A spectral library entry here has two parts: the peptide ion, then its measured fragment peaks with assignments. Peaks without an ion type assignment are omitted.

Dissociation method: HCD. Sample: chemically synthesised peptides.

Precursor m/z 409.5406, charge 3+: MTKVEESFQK
120.08 [25] [immonium F] 129.10 [100] [y1-H2O+]
130.09 [13] [y1-NH3+] 147.11 [20] [y1+]
201.12 [3] [internal-VE-CO] 205.10 [4] [a2+]
207.11 [11] [internal-SF-CO] 212.14 [7] [internal-TK-H2O]
229.12 [5] [internal-VE] 230.15 [18] [internal-TK]
235.11 [3] [internal-SF] 257.16 [10] [y2-H2O+]
258.14 [18] [y2-NH3+] 275.17 [10] [y2+]
276.13 [5] [internal-FQ] 311.21 [7] [internal-TKV-H2O]
329.22 [9] [internal-TKV] 358.16 [2] [internal-VEE]
363.17 [3] [internal-SFQ] 422.24 [12] [y3+]
445.19 [2] [internal-VEES] 488.76 [2] [y8-H2O++]
489.25 [4] [y8-NH3++] 497.76 [9] [y8++]
509.27 [19] [y4+] 539.28 [4] [y9-H2O++]
548.29 [8] [y9++] 620.30 [5] [y5-H2O+]
638.31 [12] [y5+] 749.35 [6] [y6-H2O+]
767.36 [22] [y6+] 848.41 [4] [y7-H2O+]
849.40 [5] [y7-NH3+] 866.43 [38] [y7+]
P(correct): 0.99

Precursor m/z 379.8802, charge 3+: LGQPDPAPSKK
129.10 [13] [y1-H2O+] 130.09 [2] [y1-NH3+]
141.10 [8] [internal-PA-CO] 143.12 [3] [a2+]
147.11 [5] [y1+] 169.10 [9] [internal-PA]
171.11 [9] [b2+] 185.09 [11] [internal-PS]
186.09 [13] [internal-GQ] 188.14 [4] [internal-SK-CO]
213.09 [20] [internal-PD] 216.13 [7] [internal-SK]
221.14 [2] [y4-H2O++] 226.12 [1] [internal-QP]
230.15 [13] [y4++] 256.13 [8] [internal-APS]
257.20 [2] [y2-H2O+] 271.18 [4] [a3+]
275.21 [8] [y2+] 299.17 [34] [b3+]
305.19 [2] [y6-H2O++] 313.19 [17] [internal-PSK]
314.19 [29] [y6++] 341.15 [3] [internal-QPD]
344.23 [2] [y3-H2O+] 353.18 [1] [internal-PAPS]
362.24 [9] [y3+] 396.22 [4] [b4+]
411.23 [2] [y8-H2O++] 420.24 [26] [y8++]
441.28 [9] [y4-H2O+] 459.29 [100] [y4+]
475.26 [8] [y9-H2O++] 475.76 [10] [y9-NH3++]
481.28 [3] [internal-PAPSK] 493.24 [3] [b5-H2O+]
494.23 [4] [b5-NH3+] 511.25 [40] [b5+]
512.78 [3] [y10++] 530.33 [8] [y5+]
591.28 [2] [b6-NH3+] 608.30 [8] [b6+]
627.38 [40] [y6+] 742.41 [3] [y7+]
839.46 [12] [y8+]
P(correct): 0.99